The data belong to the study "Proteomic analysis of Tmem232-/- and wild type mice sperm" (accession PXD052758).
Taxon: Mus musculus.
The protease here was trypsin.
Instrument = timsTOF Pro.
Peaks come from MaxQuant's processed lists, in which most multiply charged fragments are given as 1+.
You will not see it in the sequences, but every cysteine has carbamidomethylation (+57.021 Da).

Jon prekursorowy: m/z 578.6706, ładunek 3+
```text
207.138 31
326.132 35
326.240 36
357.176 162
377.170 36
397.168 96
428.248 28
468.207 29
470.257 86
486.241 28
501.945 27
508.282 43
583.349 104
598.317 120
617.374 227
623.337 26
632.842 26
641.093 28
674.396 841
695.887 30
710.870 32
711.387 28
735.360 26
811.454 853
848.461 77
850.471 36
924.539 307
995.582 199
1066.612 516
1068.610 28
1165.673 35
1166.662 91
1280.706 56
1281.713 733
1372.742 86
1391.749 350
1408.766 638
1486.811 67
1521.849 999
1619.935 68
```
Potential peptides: {"LVLQDVAALHGPVVFR": "99%"}
Monoisotopic mass: 1732.9988 Da
Matched intensity: 75%
Bonds covered: 10 of 15
Protein's organism: Mus musculus
Stretches of unproven order: L1-V2, P12-R16
Peak assignments: y5 at 617.37; y6 at 674.40; y7 at 811.45; y8 at 924.54; y9 at 995.58; y10 at 1066.61; y11 at 1165.67; y11^2+ at 583.35; y12 at 1280.71; y13 at 1408.77; y13^3+ at 470.26; y14 at 1521.85; b3 at 326.24; y13-17 at 1391.75; y13-18^2+ at 695.89; internal LQD at 357.18